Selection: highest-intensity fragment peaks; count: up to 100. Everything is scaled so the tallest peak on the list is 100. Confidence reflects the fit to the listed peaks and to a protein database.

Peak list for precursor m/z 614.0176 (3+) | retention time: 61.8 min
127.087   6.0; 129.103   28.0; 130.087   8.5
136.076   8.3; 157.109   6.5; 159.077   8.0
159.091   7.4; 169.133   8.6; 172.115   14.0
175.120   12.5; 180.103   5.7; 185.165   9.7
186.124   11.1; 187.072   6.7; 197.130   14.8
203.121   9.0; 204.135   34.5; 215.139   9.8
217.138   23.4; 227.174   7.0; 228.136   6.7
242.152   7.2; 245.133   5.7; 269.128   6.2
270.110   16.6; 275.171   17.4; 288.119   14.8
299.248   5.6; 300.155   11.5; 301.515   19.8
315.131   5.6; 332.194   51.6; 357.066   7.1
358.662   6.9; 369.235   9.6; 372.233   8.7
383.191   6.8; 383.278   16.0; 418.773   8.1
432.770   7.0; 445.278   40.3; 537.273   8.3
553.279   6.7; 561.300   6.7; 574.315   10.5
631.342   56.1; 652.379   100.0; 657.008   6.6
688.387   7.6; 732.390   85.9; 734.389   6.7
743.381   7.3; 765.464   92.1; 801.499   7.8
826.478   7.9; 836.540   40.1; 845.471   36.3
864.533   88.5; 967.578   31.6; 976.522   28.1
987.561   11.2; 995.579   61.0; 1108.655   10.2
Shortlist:
#1 LLRPGDLVMLTGELGAGK	very strong
Modified residues: none
Molecular formula: C81H142N22O24S
Monoisotopic mass: 1839.0288 Da
Share of listed intensity explained: 79%
Taxon: Streptomyces peucetius
Order not fixed by the main ion series: P4-D6, G12-E13, G17-K18
Fragment assignments: 204.135 [y2], 275.171 [y3], 332.194 [y4], 445.278 [y5], 631.342 [y7], 732.390 [y8], 845.471 [y9], 976.522 [y10], 227.174 [b2], 383.278 [b3], 652.379 [b6], 765.464 [b7], 864.533 [b8], 432.770 [b8++], 995.579 [b9], 1108.655 [b10], 129.103 [y1-H2O], 130.087 [y1-NH3], 186.124 [y2-H2O], 836.540 [a8], 967.578 [a9], 159.077 [int(TG)], 187.072 [int(GE)], 197.130 [int(LT-H2O)], 215.139 [int(LT)], 217.138 [int(ML-CO)], 242.152 [int(LGA)], 245.133 [int(ML)], 270.110 [int(PGD)], 288.119 [int(TGE)], 300.155 [int(GEL)], 383.191 [int(PGDL)]

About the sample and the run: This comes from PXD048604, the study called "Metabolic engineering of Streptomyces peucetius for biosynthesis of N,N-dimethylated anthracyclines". The sample is from Streptomyces peucetius subsp. caesius. Peptides were generated by digestion with trypsin. Fragmentation by HCD; spectra measured on Q Exactive HF.